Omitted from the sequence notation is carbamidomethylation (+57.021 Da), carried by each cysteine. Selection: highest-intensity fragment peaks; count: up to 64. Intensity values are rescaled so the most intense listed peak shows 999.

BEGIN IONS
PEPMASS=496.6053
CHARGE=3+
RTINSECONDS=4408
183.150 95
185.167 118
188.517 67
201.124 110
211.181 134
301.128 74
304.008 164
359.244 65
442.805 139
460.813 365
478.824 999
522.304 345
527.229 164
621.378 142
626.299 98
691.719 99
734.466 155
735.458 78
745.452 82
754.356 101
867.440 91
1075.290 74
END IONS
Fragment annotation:
301.128	b2
359.244	y3
522.304	y4
527.229	b4
621.378	y5
626.299	b5
734.466	y6
754.356	b6
867.440	b7
Proposed peptide: HYPEVQLVYAIR
Probability: 99%
Calculated mass: 1486.7932 Da
Precursor error: +0.6 ppm
Cleavages seen: 7 of 11
From protein: RNA helicase (ddx19b, Q7ZU28)
Protein positions: 196-207
Species: Danio rerio
Order not shown by the fragments: H1-Y2, P3-E4, A10-R12

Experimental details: Derived from Danio rerio. Recorded for this sample: material: photoreceptor outer segments (retina); genotype: bbs1 knockout; time: adult, 5 months; extract: sucrose gradient enriched outer segments. Enzyme: trypsin. MS instrument: Q Exactive HF | fragmentation: HCD.